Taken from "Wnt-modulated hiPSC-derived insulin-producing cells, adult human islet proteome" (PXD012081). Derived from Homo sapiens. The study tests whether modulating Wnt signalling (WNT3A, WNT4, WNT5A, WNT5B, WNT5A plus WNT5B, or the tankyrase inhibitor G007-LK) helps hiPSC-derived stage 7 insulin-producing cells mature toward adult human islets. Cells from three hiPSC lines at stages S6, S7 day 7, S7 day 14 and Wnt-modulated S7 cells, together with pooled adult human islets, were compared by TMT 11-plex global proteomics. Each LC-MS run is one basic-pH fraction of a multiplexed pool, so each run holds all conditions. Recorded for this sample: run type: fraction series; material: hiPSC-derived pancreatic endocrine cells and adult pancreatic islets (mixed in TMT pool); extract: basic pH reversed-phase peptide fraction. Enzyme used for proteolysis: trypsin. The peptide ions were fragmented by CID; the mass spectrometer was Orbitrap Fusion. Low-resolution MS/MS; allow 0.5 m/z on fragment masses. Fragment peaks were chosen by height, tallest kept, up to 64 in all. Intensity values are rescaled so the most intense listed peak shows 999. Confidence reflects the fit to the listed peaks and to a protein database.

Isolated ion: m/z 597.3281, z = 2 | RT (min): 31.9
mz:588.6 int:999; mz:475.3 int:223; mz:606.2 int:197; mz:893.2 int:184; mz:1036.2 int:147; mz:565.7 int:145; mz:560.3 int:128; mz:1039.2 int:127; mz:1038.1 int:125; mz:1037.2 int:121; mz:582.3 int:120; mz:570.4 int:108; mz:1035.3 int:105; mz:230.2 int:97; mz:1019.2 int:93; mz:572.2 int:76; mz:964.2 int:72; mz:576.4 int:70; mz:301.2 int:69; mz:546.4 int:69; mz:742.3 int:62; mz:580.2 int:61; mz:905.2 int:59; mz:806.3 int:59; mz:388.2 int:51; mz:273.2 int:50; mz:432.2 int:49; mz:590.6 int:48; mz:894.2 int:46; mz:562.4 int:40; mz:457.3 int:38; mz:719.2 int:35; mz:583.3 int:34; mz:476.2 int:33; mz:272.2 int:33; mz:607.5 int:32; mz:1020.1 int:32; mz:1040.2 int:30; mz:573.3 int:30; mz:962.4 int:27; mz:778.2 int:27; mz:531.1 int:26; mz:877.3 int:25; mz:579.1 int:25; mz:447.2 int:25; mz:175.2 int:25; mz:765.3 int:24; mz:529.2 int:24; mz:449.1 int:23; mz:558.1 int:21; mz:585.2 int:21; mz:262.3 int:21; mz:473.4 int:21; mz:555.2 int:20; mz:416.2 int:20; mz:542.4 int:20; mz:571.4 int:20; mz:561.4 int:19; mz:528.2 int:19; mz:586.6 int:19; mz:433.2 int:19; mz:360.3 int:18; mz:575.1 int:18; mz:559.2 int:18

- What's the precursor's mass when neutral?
  It is 1192.642 Da, since (m/z − 1.00728) × 2 gives that value.

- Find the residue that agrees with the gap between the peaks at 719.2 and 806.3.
  That is a gap of 87.1, so it matches serine (S) (residue mass 87.0).

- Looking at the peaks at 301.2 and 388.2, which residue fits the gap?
  That is a gap of 87.0, so it matches serine (S) (residue mass 87.0).

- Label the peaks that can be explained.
  y1+ +R 175.2; y5+ 606.2; y6+ +I 719.2; y7+ +S 806.3; y8+ +S 893.2; b1+ +[TMT6plex]-A 301.2; b2+ +S 388.2; b3+ +S 475.3; b6+ +IPG 742.3; b3-H2O+ 457.3; b4-H2O+ 570.4; a1+ 273.2; a4+ 560.3; prec-H2O++ 588.6; b3+ isotope 476.2; b4-H2O+ isotope 571.4; y8+ isotope 894.2

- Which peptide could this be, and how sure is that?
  {"[TMT6plex]-ASSIPGYNR": "99%"}

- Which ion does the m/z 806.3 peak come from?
  What appears at m/z 806.3 is y7+, namely the last 7 residues (SIPGYNR), charge 1+.